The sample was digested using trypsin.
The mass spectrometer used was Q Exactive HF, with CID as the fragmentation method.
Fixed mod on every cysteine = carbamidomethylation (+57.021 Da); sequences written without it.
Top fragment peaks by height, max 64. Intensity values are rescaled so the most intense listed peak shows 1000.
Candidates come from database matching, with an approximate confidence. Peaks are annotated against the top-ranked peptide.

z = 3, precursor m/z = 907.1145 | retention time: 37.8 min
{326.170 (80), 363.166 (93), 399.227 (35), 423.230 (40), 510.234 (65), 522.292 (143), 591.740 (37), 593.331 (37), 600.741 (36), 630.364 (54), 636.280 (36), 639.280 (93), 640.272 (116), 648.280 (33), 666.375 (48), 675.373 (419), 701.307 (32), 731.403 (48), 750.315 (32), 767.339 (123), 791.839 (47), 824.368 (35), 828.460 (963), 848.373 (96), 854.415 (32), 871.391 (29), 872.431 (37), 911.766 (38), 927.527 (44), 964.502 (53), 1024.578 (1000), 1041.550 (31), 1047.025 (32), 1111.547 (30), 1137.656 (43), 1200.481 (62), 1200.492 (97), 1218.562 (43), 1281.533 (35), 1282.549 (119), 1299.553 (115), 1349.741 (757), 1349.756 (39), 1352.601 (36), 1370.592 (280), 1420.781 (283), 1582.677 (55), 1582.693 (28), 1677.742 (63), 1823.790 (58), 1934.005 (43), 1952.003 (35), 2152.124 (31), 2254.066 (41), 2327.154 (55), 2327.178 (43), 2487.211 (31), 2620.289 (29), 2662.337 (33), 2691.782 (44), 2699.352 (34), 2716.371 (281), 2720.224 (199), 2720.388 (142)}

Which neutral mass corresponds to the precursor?
2718.322 Da, the result of (m/z minus 1.00728) times 3.

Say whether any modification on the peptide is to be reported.
No, none.

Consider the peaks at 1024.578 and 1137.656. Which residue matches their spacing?
That is a gap of 113.078, so it matches leucine or isoleucine (L/I) (residue mass 113.084).

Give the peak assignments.
630.36,y6+
731.40,y7+ +T
828.46,y8+ +P
927.53,y9+ +V
1024.58,y10+ +P
1137.66,y11+ +L
1349.74,y13+ +PD
675.37,y13++
1420.78,y14+ +A
363.17,b3+ +SQF
510.23,b4+ +F
639.28,b5+ +E
767.34,b6+ +Q
824.37,b7+ +G
1200.48,b11+
1299.55,b12+ +V
1370.59,b13+ +A
1582.68,b15+ +PD
666.38,y13-H2O++
2487.21,y24-NH3+
750.32,b6-NH3+
1281.53,b12-H2O+
1352.60,b13-H2O+
1677.74,b16-H2O+
326.17,int. PDL
399.23,int. PTLS
522.29,int. PDLPV

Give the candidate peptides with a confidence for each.
#1 SQFFEQGSSDSVAPDLPVPTLSAPSR (0.99)

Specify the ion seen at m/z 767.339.
The ion b6+ gives the peak at m/z 767.339; it corresponds to the first 6 residues (SQFFEQ), charge 1+.

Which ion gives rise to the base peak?
mz=1024.578; ion=y10+; description=the last 10 residues (PVPTLSAPSR), charge 1+